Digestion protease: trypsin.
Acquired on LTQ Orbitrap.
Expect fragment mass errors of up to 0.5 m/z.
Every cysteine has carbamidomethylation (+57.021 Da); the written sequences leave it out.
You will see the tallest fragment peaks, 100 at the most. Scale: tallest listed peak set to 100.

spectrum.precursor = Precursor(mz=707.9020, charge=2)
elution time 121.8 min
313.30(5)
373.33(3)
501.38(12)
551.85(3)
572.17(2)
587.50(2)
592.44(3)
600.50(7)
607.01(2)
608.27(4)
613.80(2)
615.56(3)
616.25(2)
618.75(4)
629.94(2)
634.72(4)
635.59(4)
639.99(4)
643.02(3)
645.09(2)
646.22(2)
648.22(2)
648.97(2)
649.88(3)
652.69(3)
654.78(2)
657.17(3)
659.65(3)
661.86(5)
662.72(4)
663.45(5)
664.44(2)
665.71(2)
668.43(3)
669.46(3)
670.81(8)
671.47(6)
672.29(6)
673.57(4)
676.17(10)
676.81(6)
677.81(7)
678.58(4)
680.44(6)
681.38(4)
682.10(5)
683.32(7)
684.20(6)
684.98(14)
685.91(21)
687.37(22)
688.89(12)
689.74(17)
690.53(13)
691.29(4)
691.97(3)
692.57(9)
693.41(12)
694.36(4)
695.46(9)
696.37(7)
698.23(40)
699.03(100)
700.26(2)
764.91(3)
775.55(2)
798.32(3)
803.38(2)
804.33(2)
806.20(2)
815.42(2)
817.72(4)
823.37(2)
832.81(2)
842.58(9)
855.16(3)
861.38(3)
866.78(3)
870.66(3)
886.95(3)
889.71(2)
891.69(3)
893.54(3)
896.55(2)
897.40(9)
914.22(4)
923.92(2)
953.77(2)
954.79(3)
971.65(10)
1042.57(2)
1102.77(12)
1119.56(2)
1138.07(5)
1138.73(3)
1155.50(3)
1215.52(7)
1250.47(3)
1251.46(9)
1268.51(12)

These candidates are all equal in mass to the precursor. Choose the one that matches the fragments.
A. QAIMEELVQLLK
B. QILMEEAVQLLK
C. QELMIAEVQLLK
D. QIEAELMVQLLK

A = QAIMEELVQLLK.

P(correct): 99%
Fragment annotation:
373.33 y_3
501.38 y_4
600.50 y_5
842.58 y_7
971.65 y_8
1102.77 y_9
313.30 b_3
815.42 b_7
1042.57 b_9
1155.50 b_10
1268.51 b_11
695.46 y_6-H2O
896.55 b_8-H2O
897.40 b_8-NH3
699.03 prec-H2O 2+